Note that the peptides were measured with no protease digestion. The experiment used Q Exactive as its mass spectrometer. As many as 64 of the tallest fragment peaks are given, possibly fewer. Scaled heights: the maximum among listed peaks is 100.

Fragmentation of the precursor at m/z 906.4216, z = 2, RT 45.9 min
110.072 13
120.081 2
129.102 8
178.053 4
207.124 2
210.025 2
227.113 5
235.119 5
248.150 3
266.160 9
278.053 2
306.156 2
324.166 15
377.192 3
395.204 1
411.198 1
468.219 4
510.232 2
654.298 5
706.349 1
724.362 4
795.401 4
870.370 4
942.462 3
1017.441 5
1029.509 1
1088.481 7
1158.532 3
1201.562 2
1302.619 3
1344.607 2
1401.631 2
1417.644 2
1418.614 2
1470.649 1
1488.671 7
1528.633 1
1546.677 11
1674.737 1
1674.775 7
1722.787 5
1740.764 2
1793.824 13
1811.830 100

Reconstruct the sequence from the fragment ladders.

The precursor sits at m/z 906.4216 with charge 2+, so the neutral mass is 1810.829 Da.

y-ion ladder, read starting at the C-terminus, from H2O plus a proton (19.018):
y2 227.113: +208.095 = perhaps A + H (order unknown)
y3 324.166: +97.053 = P
y4 411.198: +87.032 = S
y5 468.219: +57.021 = G
y6 654.298: +186.079 = W
y8 870.370: +216.072 = perhaps D + T, or E + S (order unknown)
y9 1017.441: +147.071 = F
y10 1088.481: +71.040 = A
y11 1201.562: +113.081 = L/I
y12 1302.619: +101.057 = T
y13 1417.644: +115.025 = D
y14 1546.677: +129.033 = E
y15 1674.775: +128.098 = K
Mass difference, last y ion to MH+: 137.06 = H

b ladder (N-terminus first), start = proton (1.007):
b2 266.160: +265.153 = perhaps H + K (order unknown)
b3 395.204: +129.044 = E
b4 510.232: +115.028 = D
b6 724.362: +214.130 = perhaps L/I + T (order unknown)
b7 795.401: +71.039 = A
b8 942.462: +147.061 = F
b9 1029.509: +87.047 = S
b10 1158.532: +129.023 = E
b11 1344.607: +186.075 = W
b12 1401.631: +57.024 = G
b13 1488.671: +87.040 = S
b15 1722.787: +234.116 = perhaps A + Y, or F + S, or H + P (order unknown)
The whole peptide (MH+ - H2O) lies 71.04 above the last b ion, matching A

Between the cleavages of b 1722.787 and y 227.113, by the precursor mass: 137.06 = H

The match is the peptide HKEDTLAFSEWGSPHA. Its calculated mass is 1810.827 Da. Caveat: nothing in these steps tells L from I.

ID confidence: 99%
Peak labels: immonium H (110.072), immonium F (120.081), internal-PH-CO (207.124), y2 (227.113), internal-PH (235.119), b2-H2O (248.150), b2 (266.160), y3-H2O (306.156), y3 (324.166), b3-H2O (377.192), b3 (395.204), y4 (411.198), y5 (468.219), b4 (510.232), y6 (654.298), b6-H2O (706.349), b6 (724.362), b7 (795.401), y8 (870.370), b8 (942.462), y9 (1017.441), b9 (1029.509), y10 (1088.481), b10 (1158.532), y11 (1201.562), y12 (1302.619), b11 (1344.607), b12 (1401.631), y13 (1417.644), b13-H2O (1470.649), b13 (1488.671), y14 (1546.677), y15 (1674.775), b15 (1722.787), precursor (1811.830)